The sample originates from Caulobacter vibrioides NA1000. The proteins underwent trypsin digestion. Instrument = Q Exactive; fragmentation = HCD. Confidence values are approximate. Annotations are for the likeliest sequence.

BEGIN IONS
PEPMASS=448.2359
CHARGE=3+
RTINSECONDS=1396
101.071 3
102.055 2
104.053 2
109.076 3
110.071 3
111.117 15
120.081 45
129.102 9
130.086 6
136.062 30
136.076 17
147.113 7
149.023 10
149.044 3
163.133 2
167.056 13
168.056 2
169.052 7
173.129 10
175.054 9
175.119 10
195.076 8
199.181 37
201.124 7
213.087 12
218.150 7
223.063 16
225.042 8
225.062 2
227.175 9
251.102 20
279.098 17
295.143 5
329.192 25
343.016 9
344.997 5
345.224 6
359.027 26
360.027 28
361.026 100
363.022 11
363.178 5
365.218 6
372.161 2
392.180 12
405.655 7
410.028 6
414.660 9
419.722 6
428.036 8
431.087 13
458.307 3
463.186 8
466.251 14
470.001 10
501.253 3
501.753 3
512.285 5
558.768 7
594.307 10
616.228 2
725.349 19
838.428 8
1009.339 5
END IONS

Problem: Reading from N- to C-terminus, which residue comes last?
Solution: R, arginine.

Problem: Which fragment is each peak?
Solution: 175.119 y1+ +R, 329.192 y3+ +PG, 466.251 y4+ +H, 594.307 y5+ +Q, 725.349 y6+ +M, 363.178 y6++, 838.428 y7+ +L, 419.722 y7++, 501.253 y8++ +Y, 558.768 y9++ +D, 227.175 b2+ +LL, 199.181 a2+, 392.180 internal LDY, 101.071 imm Q, 104.053 imm M, 110.071 imm H, 136.076 imm Y, 501.753 y8++ 13C

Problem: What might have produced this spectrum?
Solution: LLDYLMQHPGR 99%